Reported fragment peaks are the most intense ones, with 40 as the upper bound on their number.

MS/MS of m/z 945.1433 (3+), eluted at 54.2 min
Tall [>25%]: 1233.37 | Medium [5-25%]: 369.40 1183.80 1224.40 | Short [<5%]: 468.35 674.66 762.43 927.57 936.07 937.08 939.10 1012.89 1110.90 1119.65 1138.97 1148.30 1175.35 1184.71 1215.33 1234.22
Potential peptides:
  YIPSNTFSHYDQVLDATATLGAVPPR - tentative, 60%
  something unlisted - tentative, 40%
Measured neutral mass: 2832.408 Da
Explained peaks:
369.40,y3
939.10,p-18^3+
1119.65,b20^2+
1183.80,b22^2+
1224.40,b23-18^2+
1233.37,b23^2+

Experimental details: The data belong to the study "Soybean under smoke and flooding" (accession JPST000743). Conditions of this sample: organism: Glycine max. Protein digestion was performed with trypsin. MS/MS acquired on LTQ Orbitrap. Fragment tolerance: 0.5 m/z.